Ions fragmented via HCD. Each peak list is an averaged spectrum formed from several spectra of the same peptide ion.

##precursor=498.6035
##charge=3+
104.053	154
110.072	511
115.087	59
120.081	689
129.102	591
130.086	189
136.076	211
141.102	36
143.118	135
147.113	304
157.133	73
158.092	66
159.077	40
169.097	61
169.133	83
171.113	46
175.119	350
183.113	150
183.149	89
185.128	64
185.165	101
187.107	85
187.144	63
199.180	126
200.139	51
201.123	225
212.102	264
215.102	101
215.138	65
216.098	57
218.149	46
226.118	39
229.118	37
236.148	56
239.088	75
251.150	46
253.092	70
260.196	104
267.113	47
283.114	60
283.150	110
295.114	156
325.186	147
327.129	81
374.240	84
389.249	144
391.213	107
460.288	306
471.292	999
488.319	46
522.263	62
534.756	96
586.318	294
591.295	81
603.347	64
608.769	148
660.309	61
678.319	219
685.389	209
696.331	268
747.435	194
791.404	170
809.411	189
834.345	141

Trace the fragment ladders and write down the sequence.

The precursor, m/z 498.6035 with charge state 3+, has neutral mass 1492.789 Da.

Reading the y ions from the C-terminus, with water plus a proton (19.018) as the start:
y1 147.113: +128.095 = K
y2 260.196: +113.083 = L/I
y3 374.240: +114.044 = N
y4 471.292: +97.052 = P
y5 586.318: +115.026 = D
y6 685.389: +99.071 = V
Gap from the last y ion to MH+: 808.41 = a gap (residues unknown)

In the b series, reading runs from the N-terminus and begins at a proton (1.007):
b2 171.113: +170.106 = a gap that may be A + V, or G + L/I (this step gives no order)
b(n) 522.263: +351.150 = a gap (residues unknown)
b(n) 696.331: +174.068 = a mass that would fit S + S
b(n) 809.411: +113.080 = L/I

Sequence with mass gaps: (170.106 Da)(351.150 Da)(174.068 Da)LVDPNLK. Mass does not tell L from I, so L stands for either.

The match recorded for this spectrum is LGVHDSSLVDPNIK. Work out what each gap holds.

LG accounts for the 170.106 gap (calc. 170.106).
VHD accounts for the 351.150 gap (calc. 351.154).
SS accounts for the 174.068 gap (calc. 174.064).
Whole peptide: calculated 1492.789 Da, measured 1492.789.

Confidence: high
Fragment ions: immonium H = 110.072; y1-H2O = 129.102; y1-NH3 = 130.086; a2 = 143.118; y1 = 147.113; b2 = 171.113; int SL-H2O = 183.113; int VD-CO = 187.107; int SL = 201.123; int PN = 212.102; int VD = 215.102; y4++ = 236.148; int HD = 253.092; y2 = 260.196; int PNI = 325.186; int DPN = 327.129; y3 = 374.240; y4 = 471.292; b5 = 522.263; y5 = 586.318; b7-H2O = 678.319; y6 = 685.389; b7 = 696.331; b8-H2O = 791.404; b8 = 809.411